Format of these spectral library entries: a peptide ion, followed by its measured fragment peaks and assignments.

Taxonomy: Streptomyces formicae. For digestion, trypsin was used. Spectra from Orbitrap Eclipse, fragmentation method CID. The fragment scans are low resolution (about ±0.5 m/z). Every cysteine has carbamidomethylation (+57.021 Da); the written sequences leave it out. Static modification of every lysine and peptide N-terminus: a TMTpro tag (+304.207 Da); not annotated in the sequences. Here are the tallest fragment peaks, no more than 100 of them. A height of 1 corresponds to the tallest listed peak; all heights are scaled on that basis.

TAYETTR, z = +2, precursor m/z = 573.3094
- 175.1	0.08 "y1"
- 214.2	0.05
- 230.2	0.11
- 242.1	0.10
- 259.1	0.06
- 269.1	0.06
- 272.1	0.09
- 276.2	0.03 "y2"
- 305.2	0.04
- 313.1	0.06
- 322.2	0.05
- 326.1	0.04
- 335.2	0.06 "y5^2+"
- 336.1	0.14
- 339.0	0.03
- 342.1	0.04
- 353.2	0.05
- 359.1	0.03
- 360.1	0.06
- 362.2	0.03
- 377.2	0.43 "y3"
- 378.2	0.07 "y3 iso1"
- 395.2	0.03
- 406.3	0.11 "b1"
- 423.1	0.16
- 439.2	0.13
- 439.8	0.05
- 440.2	0.09
- 441.2	0.06
- 451.3	0.08
- 454.2	0.03
- 463.1	0.03
- 464.5	0.03
- 474.7	0.37
- 475.2	0.11
- 477.3	0.22 "b2"
- 480.3	0.04
- 489.2	0.17 "y4-NH3"
- 490.2	0.03 "y4-NH3 iso1"
- 498.3	0.05
- 499.7	0.03
- 510.2	0.22
- 515.7	0.06
- 520.3	0.07
- 520.8	0.08
- 524.4	0.92
- 527.3	0.09
- 538.2	0.33
- 538.6	0.28
- 542.2	0.11
- 546.8	0.12
- 547.3	0.07
- 550.8	0.07
- 551.3	0.45
- 552.3	0.11
- 555.3	0.71
- 556.2	0.45
- 558.4	0.09
- 558.9	0.06
- 564.4	0.93 "precursor-H2O^2+"
- 567.3	0.10
- 612.4	0.04 "a3"
- 640.4	0.14 "b3"
- 648.3	0.04
- 657.3	0.16
- 669.3	0.05 "y5"
- 671.4	0.67
- 672.4	0.18
- 705.4	0.16
- 740.3	0.12 "y6"
- 741.4	0.05
- 769.4	0.73 "b4"
- 770.5	0.07 "b4 iso1"
- 772.3	0.04
- 787.3	0.04
- 826.4	0.03
- 833.4	0.11
- 841.4	0.07
- 870.4	0.21 "b5"
- 904.4	0.29
- 904.9	0.03
- 916.4	0.18
- 943.4	0.04
- 953.5	0.07 "b6-H2O"
- 971.5	0.23 "b6"
- 972.5	0.05 "b6 iso1"
- 975.4	0.04
- 984.4	0.17
- 985.5	0.53
- 986.4	0.18
- 987.5	0.26
- 988.5	0.62
- 989.5	0.88
- 990.5	1.00
- 991.5	0.49
- 1013.4	0.03
- 1014.4	0.04
- 1016.5	0.04
- 1017.3	0.04
- 1047.6	0.07
Confidence: confident